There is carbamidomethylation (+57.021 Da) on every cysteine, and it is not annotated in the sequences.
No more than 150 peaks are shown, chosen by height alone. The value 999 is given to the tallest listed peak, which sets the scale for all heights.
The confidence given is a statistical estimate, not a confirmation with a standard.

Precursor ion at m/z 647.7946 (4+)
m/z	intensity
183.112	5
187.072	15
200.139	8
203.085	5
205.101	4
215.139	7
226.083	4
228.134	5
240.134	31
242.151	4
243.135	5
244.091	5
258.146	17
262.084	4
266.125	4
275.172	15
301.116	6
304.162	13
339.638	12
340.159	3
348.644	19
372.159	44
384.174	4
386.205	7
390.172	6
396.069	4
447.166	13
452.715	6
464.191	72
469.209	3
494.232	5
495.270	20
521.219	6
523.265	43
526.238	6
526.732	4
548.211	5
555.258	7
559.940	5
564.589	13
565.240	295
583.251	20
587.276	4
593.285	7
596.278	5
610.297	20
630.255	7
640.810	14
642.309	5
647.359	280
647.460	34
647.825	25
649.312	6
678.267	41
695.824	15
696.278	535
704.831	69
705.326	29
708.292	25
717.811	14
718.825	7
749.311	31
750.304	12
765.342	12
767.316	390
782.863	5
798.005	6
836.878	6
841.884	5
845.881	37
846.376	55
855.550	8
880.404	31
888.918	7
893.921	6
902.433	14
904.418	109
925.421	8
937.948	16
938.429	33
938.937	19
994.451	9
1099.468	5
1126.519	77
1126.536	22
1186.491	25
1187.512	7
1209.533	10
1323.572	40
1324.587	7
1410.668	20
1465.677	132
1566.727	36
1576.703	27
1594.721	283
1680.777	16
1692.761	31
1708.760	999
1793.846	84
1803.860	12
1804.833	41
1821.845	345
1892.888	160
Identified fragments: 187.072: int(GE) | 200.139: int(NL-CO) | 203.085: int(AM) | 226.083: int(EN-H2O) | 228.134: int(NL) | 240.134: b3-H2O | 242.151: int(LQ) | 244.091: int(EN) | 258.146: b3 | 262.084: int(TC) | 266.125: int(QH) | 301.116: int(GEN) | 304.162: y2 | 339.638: y5-H2O^2 | 340.159: b7-H2O^2 | 348.644: y5^2 | 384.174: b8-NH3^2 | 386.205: b4 | 447.166: y3-NH3 | 464.191: y3 | 495.270: a5 | 523.265: b5 | 548.211: y4-NH3 | 555.258: b11-NH3^2 | 565.240: y4 | 583.251: int(PGQGEN) | 610.297: b6 | 640.810: b13^2 | 678.267: y5-H2O | 695.824: b14-H2O^2 | 696.278: y5 | 704.831: b14^2 | 749.311: y6-H2O | 767.316: y6 | 845.881: b17-H2O^2 | 846.376: b17-NH3^2 | 880.404: y7 | 902.433: b18-H2O^2 | 937.948: b19-H2O^2 | 938.429: b19-NH3^2 | 938.937: b19-NH3^2 13C | 994.451: y8 | 1126.519: b11 | 1465.677: b15 | 1566.727: a16 | 1576.703: b16-H2O | 1594.721: b16 | 1680.777: a17 | 1708.760: b17 | 1793.846: a18 | 1803.860: b18-H2O | 1804.833: y16 | 1821.845: b18 | 1892.888: b19
Proposed peptide: GSLQHSSSGERPGQGENLAMTCER
Certainty: 99%
Competing matches: -
Modifications: only the fixed ones
Formula: C101H166N36O40S2
Monoisotopic mass: 2587.1503 Da
Precursor mass error: -0.4 ppm
Bonds covered: 16 of 23
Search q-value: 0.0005
Residues the ladder does not order: G1-L3, G9-R11, P12-G13, E23-R24

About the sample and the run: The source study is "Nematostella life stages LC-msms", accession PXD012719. The sample derives from Nematostella vectensis. The proteins were cleaved with trypsin. Data acquired on Q Exactive. Fragments with a clear isotope pattern were recalculated as singly charged ions.